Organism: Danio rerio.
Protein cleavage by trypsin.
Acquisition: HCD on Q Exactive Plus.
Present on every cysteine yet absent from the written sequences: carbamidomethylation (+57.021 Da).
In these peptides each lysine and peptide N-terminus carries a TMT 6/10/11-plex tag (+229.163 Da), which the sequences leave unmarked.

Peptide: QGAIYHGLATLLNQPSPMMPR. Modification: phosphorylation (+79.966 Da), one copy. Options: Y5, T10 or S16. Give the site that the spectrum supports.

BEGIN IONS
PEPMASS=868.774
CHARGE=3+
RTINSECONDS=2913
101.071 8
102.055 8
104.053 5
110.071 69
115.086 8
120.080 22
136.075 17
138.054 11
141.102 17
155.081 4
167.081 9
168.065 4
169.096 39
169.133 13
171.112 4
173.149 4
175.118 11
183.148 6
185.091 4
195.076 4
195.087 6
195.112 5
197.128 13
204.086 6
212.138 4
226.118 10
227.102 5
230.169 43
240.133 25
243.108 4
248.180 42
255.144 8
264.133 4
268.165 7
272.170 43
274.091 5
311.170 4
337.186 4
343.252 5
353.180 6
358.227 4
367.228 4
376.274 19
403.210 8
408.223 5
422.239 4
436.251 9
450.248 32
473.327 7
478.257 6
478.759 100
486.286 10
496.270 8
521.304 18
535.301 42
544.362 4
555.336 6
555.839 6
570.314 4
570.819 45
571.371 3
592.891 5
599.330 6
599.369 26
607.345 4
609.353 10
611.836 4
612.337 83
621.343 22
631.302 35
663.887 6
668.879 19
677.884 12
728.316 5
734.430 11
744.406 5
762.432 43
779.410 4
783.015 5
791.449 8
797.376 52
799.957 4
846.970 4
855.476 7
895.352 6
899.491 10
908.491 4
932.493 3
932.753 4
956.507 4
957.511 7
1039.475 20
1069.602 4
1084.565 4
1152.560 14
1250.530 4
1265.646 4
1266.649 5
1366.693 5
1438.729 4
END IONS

The modification is placed on S16, which gives QGAIYHGLATLLNQPS(ph)PMMPR. Placement on S16 fits b10++ at 621.343, b11++ at 677.884 and b12++ at 734.430; placement on T10 does not. A fit to b7++ at 478.759, b9++ at 570.819 and b5 at 762.432 is obtained with S16 and not with Y5.

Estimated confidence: 0.99
Fragment annotation:
175.118	y1
272.170	y2
403.210	y3
631.302	y5
895.352	y7
1250.530	y10
358.227	b1
486.286	b3
599.369	b4
762.432	b5
899.491	b6
450.248	b6++
956.507	b7
478.759	b7++
1069.602	b8
535.301	b8++
570.819	b9++
621.343	b10++
677.884	b11++
734.430	b12++
791.449	b13++
855.476	b14++
255.144	y2-NH3
797.376	y7-H3PO4
1039.475	y9-H3PO4
1152.560	y10-H3PO4
1265.646	y11-H3PO4
1366.693	y12-H3PO4
612.337	b10-H2O++
668.879	b11-H2O++
846.970	b14-NH3++
571.371	a4
171.112	int(GL)
195.087	int(HG)
226.118	int(QP)
243.108	int(NQ)
101.071	Imm-Q
104.053	Imm-M
110.071	Imm-H
136.075	Imm-Y
230.169	whole tag
1266.649	y11-H3PO4 iso1